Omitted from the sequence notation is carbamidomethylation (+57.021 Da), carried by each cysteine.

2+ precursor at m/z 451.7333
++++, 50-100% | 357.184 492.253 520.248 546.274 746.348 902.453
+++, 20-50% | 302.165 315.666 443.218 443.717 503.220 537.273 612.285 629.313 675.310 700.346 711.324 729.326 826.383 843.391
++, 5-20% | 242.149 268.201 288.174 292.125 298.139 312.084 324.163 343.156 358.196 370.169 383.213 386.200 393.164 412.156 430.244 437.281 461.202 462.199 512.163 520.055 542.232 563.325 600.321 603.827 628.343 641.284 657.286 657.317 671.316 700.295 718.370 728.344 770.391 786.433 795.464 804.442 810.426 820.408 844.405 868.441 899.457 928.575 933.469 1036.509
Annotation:
- 383.213: y3 +HAR
- 546.274: y4 +Y
- 675.310: y5 +E
- 746.348: y6 +A
- 357.184: b3 +RAE
- 520.248: b4 +Y
- 657.317: b5 +H
- 728.344: b6 +A
- 729.326: y6-NH3
- 503.220: b4-NH3
- 711.324: b6-NH3
- 492.253: a4
- 629.313: a5
- 700.346: a6
- 443.218: precursor-NH3²⁺
- 902.453: precursor
Best match: RAEYHAR
Assignment confidence: confident
Formula: C38H59N15O11; Mass error: +0.2 ppm; Matched intensity: 51%; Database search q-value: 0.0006; Protein's organism: Escherichia coli; Precursor neutral mass: 901.452 Da

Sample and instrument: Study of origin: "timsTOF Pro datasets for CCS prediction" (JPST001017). Sample source (organism): Escherichia coli. Tryptic digest of Escherichia coli proteins was fractionated by strong cation exchange (SCX) StageTips and measured on a trapped ion mobility instrument. The data serve to test a model that predicts peptide collision cross section (CCS) values. Recorded for this sample: run type: fraction series; extract: tryptic digest, SCX StageTip fractionation; fraction: SCX fraction 1. Proteolytic enzyme: trypsin. Note that the instrument was timsTOF Pro.